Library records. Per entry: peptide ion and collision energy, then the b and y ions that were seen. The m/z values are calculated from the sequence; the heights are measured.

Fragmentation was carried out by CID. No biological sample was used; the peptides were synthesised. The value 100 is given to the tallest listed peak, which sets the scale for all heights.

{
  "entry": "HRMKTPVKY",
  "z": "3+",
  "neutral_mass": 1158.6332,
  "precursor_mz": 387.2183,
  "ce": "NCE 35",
  "mz_array": [182.081, 205.126, 213.108, 253.652, 277.155, 294.167, 304.176, 310.176, 327.679, 368.224, 376.205, 409.245, 425.208, 425.739, 433.744, 489.787, 506.297, 511.794, 553.303, 607.345, 654.350, 735.440, 751.403, 850.472, 866.480],
  "intensity_array": [41, 1, 1, 18, 27, 5, 13, 56, 22, 2, 11, 4, 2, 42, 3, 100, 33, 4, 35, 4, 4, 1, 1, 9, 1],
  "annotation": ["y1+", "y3++", "b3++", "y4++", "b4++", "b2+", "y5++", "y2+", "b5++", "y6++", "b6++", "y3+", "b3+", "b7++", "y7++", "b8++", "y4+", "y8++", "b4+", "y5+", "b5+", "y6+", "b6+", "b7+", "y7+"]
}

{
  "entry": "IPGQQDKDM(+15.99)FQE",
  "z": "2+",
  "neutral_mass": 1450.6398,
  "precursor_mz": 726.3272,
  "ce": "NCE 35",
  "mz_array": [211.144, 268.166, 276.119, 384.206, 396.224, 407.176, 423.187, 441.719, 515.237, 524.283, 588.771, 592.748, 621.259, 639.310, 652.801, 669.785, 767.405, 813.345, 882.432, 928.372, 1029.467, 1056.430, 1176.535, 1184.489, 1241.510, 1304.594, 1338.563],
  "intensity_array": [1, 1, 8, 1, 5, 1, 6, 1, 3, 7, 4, 1, 25, 22, 46, 100, 6, 7, 9, 8, 10, 5, 18, 1, 11, 1, 1],
  "annotation": ["b2+", "b3+", "y2+", "b7++", "b4+", "y6++", "y3+", "b8++", "b9++", "b5+", "b10++", "y9++", "y10++", "b6+", "b11++", "y11++", "b7+", "y6+", "b8+", "y7+", "b9+", "y8+", "b10+", "y9+", "y10+", "b11+", "y11+"]
}

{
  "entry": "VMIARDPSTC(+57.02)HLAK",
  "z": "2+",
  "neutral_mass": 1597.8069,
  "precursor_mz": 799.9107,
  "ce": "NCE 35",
  "mz_array": [231.116, 331.234, 344.200, 392.213, 415.237, 457.232, 468.293, 486.253, 514.745, 566.268, 571.338, 628.314, 628.324, 634.797, 684.856, 686.365, 691.339, 726.858, 729.371, 750.377, 783.418, 816.403, 870.450, 913.456, 971.498, 1028.483, 1131.529, 1184.584, 1255.621, 1268.587, 1368.705, 1381.672, 1452.709],
  "intensity_array": [1, 6, 1, 2, 1, 1, 5, 1, 1, 2, 9, 6, 6, 29, 10, 100, 67, 38, 4, 7, 10, 1, 3, 65, 4, 7, 16, 1, 3, 9, 2, 6, 2],
  "annotation": ["b2+", "y3+", "b3+", "b7++", "b4+", "y8++", "y4+", "b9++", "y9++", "b10++", "b5+", "y11++", "y5+", "b11++", "y12++", "b6+", "b12++", "b13++", "y6+", "y13++", "b7+", "y7+", "b8+", "y8+", "b9+", "y9+", "b10+", "y10+", "y11+", "b11+", "y12+", "b12+", "b13+"]
}

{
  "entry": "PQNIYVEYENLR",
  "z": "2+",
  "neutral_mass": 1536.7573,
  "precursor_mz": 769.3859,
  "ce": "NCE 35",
  "mz_array": [226.119, 288.203, 340.162, 402.246, 453.246, 531.289, 543.267, 616.309, 656.830, 694.352, 715.377, 720.859, 823.394, 844.420, 922.463, 1007.483, 1085.526, 1136.526, 1198.610, 1250.569, 1312.653, 1363.653, 1440.712],
  "intensity_array": [7, 1, 20, 5, 23, 9, 1, 11, 1, 23, 12, 2, 41, 6, 45, 3, 100, 3, 17, 1, 45, 2, 1],
  "annotation": ["b2+", "y2+", "b3+", "y3+", "b4+", "y4+", "y8++", "b5+", "y10++", "y5+", "b6+", "y11++", "y6+", "b7+", "y7+", "b8+", "y8+", "b9+", "y9+", "b10+", "y10+", "b11+", "y11+"]
}

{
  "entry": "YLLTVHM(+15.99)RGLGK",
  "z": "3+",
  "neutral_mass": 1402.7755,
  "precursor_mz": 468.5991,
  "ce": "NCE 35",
  "mz_array": [147.113, 159.113, 204.134, 265.674, 277.155, 317.218, 339.192, 364.211, 374.240, 390.239, 407.721, 437.728, 457.255, 491.286, 507.779, 515.779, 530.341, 544.289, 564.321, 590.355, 600.832, 620.863, 629.342, 677.376, 727.414, 814.435, 874.449],
  "intensity_array": [1, 1, 1, 1, 20, 1, 2, 1, 1, 3, 3, 1, 10, 1, 19, 1, 1, 1, 100, 1, 1, 18, 2, 1, 1, 1, 1],
  "annotation": ["y1+", "y3++", "y2+", "y5++", "b2+", "y3+", "y6++", "b6++", "y4+", "b3+", "y7++", "b7++", "y8++", "b4+", "y9++", "b8++", "y5+", "b9++", "y10++", "b5+", "b10++", "y11++", "b11++", "y6+", "b6+", "y7+", "b7+"]
}

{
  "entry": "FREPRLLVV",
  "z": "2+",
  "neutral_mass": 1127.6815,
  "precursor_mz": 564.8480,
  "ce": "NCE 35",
  "mz_array": [217.155, 265.640, 300.216, 304.177, 343.690, 400.232, 413.263, 433.219, 456.774, 491.314, 506.309, 530.272, 599.424, 686.373, 696.477, 799.457, 825.519, 912.541, 981.620, 1011.610],
  "intensity_array": [5, 1, 1, 20, 16, 7, 1, 54, 26, 6, 31, 1, 1, 2, 100, 1, 22, 1, 1, 1],
  "annotation": ["y2+", "b4++", "y5++", "b2+", "b5++", "b6++", "y7++", "b3+", "b7++", "y8++", "b8++", "b4+", "y5+", "b5+", "y6+", "b6+", "y7+", "b7+", "y8+", "b8+"]
}

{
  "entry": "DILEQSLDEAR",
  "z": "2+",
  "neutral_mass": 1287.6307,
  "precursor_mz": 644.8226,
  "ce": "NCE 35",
  "mz_array": [229.118, 246.156, 302.158, 342.202, 375.199, 409.704, 471.245, 474.225, 490.226, 530.767, 587.309, 599.304, 603.310, 686.336, 690.342, 799.420, 818.400, 914.447, 947.443, 1043.489, 1060.527, 1114.526, 1173.611],
  "intensity_array": [25, 15, 1, 30, 18, 6, 43, 3, 68, 100, 4, 31, 34, 23, 99, 26, 97, 15, 85, 20, 50, 18, 1],
  "annotation": ["b2+", "y2+", "y5++", "b3+", "y3+", "y7++", "b4+", "y8++", "y4+", "y9++", "y10++", "b5+", "y5+", "b6+", "y6+", "b7+", "y7+", "b8+", "y8+", "b9+", "y9+", "b10+", "y10+"]
}

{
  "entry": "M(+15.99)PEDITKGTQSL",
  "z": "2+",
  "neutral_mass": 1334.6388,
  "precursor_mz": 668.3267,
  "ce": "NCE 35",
  "mz_array": [219.134, 245.095, 317.182, 347.193, 374.138, 416.199, 424.248, 448.240, 489.165, 505.262, 546.283, 559.263, 594.809, 602.249, 602.779, 633.357, 703.297, 734.404, 831.392, 847.488, 888.413, 962.515, 989.461, 1091.558, 1117.519, 1188.611, 1204.551],
  "intensity_array": [19, 19, 1, 10, 29, 1, 1, 3, 29, 17, 3, 43, 31, 66, 63, 47, 29, 100, 23, 40, 6, 58, 25, 42, 20, 9, 1],
  "annotation": ["y2+", "b2+", "y6++", "y3+", "b3+", "b7++", "y8++", "y4+", "b4+", "y5+", "y10++", "b10++", "y11++", "b5+", "b11++", "y6+", "b6+", "y7+", "b7+", "y8+", "b8+", "y9+", "b9+", "y10+", "b10+", "y11+", "b11+"]
}